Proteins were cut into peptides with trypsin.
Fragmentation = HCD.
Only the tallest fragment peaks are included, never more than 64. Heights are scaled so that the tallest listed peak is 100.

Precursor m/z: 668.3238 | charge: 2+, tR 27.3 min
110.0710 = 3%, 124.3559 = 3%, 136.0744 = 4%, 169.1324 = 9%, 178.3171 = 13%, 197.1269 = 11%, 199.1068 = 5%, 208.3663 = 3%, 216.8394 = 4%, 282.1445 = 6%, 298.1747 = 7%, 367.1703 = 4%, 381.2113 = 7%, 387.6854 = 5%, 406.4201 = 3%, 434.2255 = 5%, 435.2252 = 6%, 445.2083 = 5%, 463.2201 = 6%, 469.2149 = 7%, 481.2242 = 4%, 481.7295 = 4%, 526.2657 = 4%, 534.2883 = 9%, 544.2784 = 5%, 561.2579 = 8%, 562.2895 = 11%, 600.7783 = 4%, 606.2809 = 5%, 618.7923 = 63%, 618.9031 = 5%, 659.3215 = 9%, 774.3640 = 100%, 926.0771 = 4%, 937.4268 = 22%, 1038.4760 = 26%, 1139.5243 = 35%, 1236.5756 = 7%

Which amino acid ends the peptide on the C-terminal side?
Lysine, K.

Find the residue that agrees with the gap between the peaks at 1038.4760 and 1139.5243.
Gap: 101.0483 | Match: threonine (T) | Residue mass: 101.0477

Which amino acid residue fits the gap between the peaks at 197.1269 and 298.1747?
Subtraction gives 101.0478, which matches the residue mass of threonine (T) (101.0477).

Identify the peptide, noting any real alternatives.
VPTTYPAGDESAK
Certainty: high, 99%
Other contenders: none in contention

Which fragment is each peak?
imm Y (136.0744), a2 (169.1324), b2 (197.1269), int PT (199.1068), b3 (298.1747), b4-H2O (381.2113), y8++ (387.6854), y4 (434.2255), int PTTY (463.2201), y9++ (469.2149), b5-H2O (544.2784), y11-H2O++ (561.2579), b5 (562.2895), y12++ (618.7923), parent-H2O++ (659.3215), y8 (774.3640), y9 (937.4268), y10 (1038.4760), y11 (1139.5243), y12 (1236.5756)

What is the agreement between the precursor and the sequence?
The error is -1.8 ppm, given a calculated m/z of 668.3250.

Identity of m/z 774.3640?
For m/z 774.3640, the assignment is y8: the last 8 residues (PAGDESAK), charge 1+.

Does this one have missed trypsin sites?
No site was missed.